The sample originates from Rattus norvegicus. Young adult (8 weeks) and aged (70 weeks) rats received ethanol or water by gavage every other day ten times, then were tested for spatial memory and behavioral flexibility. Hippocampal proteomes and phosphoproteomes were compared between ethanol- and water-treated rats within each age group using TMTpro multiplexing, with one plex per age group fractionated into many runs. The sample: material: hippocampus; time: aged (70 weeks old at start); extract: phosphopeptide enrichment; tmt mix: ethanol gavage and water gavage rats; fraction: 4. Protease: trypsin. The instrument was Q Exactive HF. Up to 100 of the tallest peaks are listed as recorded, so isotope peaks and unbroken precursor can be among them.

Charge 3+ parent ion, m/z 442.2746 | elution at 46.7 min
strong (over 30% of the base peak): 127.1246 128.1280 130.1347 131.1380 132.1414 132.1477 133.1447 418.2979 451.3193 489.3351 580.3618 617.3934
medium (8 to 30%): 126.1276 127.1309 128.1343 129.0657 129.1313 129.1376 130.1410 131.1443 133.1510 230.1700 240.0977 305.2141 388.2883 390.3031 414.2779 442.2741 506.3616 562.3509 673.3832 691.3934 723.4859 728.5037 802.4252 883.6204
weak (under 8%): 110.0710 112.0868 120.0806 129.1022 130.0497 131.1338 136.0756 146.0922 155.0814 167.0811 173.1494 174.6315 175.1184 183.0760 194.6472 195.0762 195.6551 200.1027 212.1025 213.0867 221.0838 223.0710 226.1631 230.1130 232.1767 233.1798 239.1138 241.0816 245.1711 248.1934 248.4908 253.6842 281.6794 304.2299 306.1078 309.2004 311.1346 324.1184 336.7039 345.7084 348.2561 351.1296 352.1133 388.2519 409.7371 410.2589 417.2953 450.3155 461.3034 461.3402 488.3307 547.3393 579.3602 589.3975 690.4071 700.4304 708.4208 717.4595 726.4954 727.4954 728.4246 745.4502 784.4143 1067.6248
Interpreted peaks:
451.3193,y1
226.1631,y1^2
580.3618,y2
708.4208,y3
418.2979,b1
489.3351,b2
617.3934,b4
745.4502,b5
562.3509,y2-H2O
281.6794,y2-H2O^2
690.4071,y3-H2O
691.3934,y3-NH3
345.7084,y3-H2O^2
409.7371,y5-H2O^2
728.4246,b5-NH3
390.3031,a1
461.3402,a2
589.3975,a4
717.4595,a5
442.2741,precursor^3
129.0657,int. AG
200.1027,int. AAG
305.2141,cleaved tag
126.1276,tag reporter
127.1246,tag reporter
127.1309,tag reporter
128.1280,tag reporter
128.1343,tag reporter
129.1313,tag reporter
129.1376,tag reporter
130.1347,tag reporter
130.1410,tag reporter
131.1338,tag reporter
131.1380,tag reporter
131.1443,tag reporter
132.1414,tag reporter
132.1477,tag reporter
133.1447,tag reporter
133.1510,tag reporter
Putative IDs: {"[TMTpro]-IAAGQEK[TMTpro]": "98%"}
Formula: C46[13C]14H103N11[15N]4O17 | Bonds covered: 5 of 6 | Neutral mass: 1323.802 Da | Stretches of unproven order: A3-G4